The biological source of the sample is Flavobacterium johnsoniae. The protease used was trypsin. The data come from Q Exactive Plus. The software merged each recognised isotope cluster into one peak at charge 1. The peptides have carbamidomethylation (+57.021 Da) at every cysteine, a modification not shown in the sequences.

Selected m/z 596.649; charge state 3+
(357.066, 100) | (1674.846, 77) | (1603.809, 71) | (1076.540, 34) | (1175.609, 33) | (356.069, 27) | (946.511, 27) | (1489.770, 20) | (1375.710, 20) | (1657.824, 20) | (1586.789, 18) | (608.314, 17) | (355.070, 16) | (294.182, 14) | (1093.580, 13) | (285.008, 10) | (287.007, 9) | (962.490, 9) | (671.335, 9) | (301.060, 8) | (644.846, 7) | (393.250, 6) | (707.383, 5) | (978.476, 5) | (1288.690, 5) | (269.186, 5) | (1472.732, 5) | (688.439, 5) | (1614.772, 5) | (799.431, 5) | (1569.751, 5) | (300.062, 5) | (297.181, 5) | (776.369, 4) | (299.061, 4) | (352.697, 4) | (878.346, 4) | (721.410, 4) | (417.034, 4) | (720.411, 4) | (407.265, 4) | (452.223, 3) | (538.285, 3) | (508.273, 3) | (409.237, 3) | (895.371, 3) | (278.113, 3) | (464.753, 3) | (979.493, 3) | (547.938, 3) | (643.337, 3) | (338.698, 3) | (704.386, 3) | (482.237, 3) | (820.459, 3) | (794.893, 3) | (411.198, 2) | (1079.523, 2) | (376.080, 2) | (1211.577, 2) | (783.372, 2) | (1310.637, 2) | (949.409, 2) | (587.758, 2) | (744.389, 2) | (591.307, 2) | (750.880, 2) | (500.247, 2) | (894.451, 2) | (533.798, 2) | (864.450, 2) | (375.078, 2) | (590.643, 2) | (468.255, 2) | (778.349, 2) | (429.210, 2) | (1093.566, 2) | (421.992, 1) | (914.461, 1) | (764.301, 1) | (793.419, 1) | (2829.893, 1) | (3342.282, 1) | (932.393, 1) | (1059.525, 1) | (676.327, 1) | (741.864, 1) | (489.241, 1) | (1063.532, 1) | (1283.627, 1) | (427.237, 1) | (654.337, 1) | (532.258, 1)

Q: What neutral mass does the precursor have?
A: 1786.925 Da, calculated as (m/z − 1.00728) × 3.

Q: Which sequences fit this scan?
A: IANNSLVNYKYDVFK
P(correct): 0.99

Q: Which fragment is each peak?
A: 294.18 (y2); 393.25 (y3); 508.27 (y4); 671.34 (y5); 799.43 (y6); 962.49 (y7); 1076.54 (y8); 1175.61 (y9); 1288.69 (y10); 644.85 (y10^2); 1375.71 (y11); 1489.77 (y12); 1603.81 (y13); 1674.85 (y14); 500.25 (b5); 1059.53 (y8-NH3); 1472.73 (y12-NH3); 1586.79 (y13-NH3); 1657.82 (y14-NH3); 482.24 (b5-H2O); 590.64 (precursor-H2O^3); 278.11 (internal-NY); 429.21 (internal-NNSL)

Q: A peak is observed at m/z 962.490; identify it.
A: Peak m/z 962.490 -> y7: the last 7 residues (YKYDVFK), charge 1+.

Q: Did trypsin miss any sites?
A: Cleavage did not occur after K10; the total is 1.